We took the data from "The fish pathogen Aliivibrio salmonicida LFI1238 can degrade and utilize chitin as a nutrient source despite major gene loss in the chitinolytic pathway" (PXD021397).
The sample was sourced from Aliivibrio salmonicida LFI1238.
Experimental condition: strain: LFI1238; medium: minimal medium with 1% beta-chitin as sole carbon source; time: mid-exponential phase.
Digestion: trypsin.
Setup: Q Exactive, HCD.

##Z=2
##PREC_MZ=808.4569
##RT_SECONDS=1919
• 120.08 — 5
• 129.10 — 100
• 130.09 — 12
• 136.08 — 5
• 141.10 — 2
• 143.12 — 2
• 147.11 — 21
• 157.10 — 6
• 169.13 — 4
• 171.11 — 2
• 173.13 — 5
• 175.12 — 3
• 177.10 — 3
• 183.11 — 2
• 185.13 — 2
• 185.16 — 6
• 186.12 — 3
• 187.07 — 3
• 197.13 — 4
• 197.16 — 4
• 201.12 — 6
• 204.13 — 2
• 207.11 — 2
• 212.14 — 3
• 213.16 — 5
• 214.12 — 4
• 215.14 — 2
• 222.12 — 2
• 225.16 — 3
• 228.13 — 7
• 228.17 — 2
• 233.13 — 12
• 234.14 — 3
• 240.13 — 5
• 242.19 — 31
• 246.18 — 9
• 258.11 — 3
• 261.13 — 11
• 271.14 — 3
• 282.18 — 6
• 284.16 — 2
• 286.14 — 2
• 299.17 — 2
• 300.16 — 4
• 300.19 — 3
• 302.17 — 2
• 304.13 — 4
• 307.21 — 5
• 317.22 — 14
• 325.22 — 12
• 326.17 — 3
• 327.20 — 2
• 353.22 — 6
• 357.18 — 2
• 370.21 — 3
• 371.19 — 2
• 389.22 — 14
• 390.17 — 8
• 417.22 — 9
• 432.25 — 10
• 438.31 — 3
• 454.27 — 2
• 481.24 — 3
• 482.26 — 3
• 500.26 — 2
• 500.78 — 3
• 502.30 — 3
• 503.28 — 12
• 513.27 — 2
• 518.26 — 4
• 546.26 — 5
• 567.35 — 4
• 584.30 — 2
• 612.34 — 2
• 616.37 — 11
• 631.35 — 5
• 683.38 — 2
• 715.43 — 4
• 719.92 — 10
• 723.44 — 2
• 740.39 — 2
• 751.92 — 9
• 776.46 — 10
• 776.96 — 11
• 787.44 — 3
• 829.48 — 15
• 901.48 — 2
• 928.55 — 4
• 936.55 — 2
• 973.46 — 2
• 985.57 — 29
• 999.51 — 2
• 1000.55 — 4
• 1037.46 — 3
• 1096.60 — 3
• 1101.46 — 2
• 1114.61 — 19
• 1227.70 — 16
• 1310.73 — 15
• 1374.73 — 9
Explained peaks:
m/z 129.10: y1-H2O
m/z 130.09: y1-NH3
m/z 143.12: int(AV-CO)
m/z 147.11: y1
m/z 157.10: int(GV)
m/z 171.11: int(AV)
m/z 185.13: int(LA)
m/z 185.16: int(VL-CO)
m/z 186.12: int(VN-CO)
m/z 187.07: int(EG)
m/z 213.16: int(VL)
m/z 214.12: int(VN)
m/z 225.16: b2-NH3
m/z 228.17: y2-H2O
m/z 233.13: int(M[Oxidation]L-CO)
m/z 242.19: b2
m/z 246.18: y2
m/z 258.11: int(ADA)
m/z 261.13: int(M[Oxidation]L)
m/z 271.14: int(GVN)
m/z 286.14: int(EGV)
m/z 300.16: int(LEG)
m/z 300.19: y3-NH3
m/z 317.22: y3
m/z 325.22: b3-CH4SO
m/z 327.20: int(NVL)
m/z 357.18: int(ADAV)
m/z 370.21: int(GVNV)
m/z 371.19: int(LADA)
m/z 389.22: b3
m/z 390.17: int(M[Oxidation]LE)
m/z 432.25: y4
m/z 438.31: b4-CH4SO
m/z 500.78: b9 2+
m/z 502.30: b4
m/z 503.28: y5
m/z 518.26: int(KM[Oxidation]LE)
m/z 567.35: b5-CH4SO
m/z 616.37: y6
m/z 631.35: b5
m/z 715.43: y7
m/z 719.92: y14-CH4SO 2+
m/z 723.44: b7-CH4SO
m/z 751.92: y14 2+
m/z 776.46: precursor-CH4SO 2+
m/z 776.96: precursor-CH4SO 2+ isotope
m/z 787.44: b7
m/z 829.48: y8
m/z 901.48: b8
m/z 928.55: y9
m/z 936.55: b9-CH4SO
m/z 985.57: y10
m/z 1000.55: b9
m/z 1096.60: b10-NH3
m/z 1114.61: y11
m/z 1227.70: y12
m/z 1310.73: y13-CH4SO
m/z 1374.73: y13
Shortlist:
#1 IKM[Oxidation]LEGVNVLADAVK (firm, 99%)
Modifications: oxidation on M3
Theoretical neutral mass: 1614.9015 Da
Explained intensity: 79%
Cleavages seen: 14 of 14
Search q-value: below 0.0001
Source protein: Chaperonin GroEL (groL1, B6ENX0)
Residues: 14-28
Taxon: Aliivibrio salmonicida
Order not shown by the fragments: none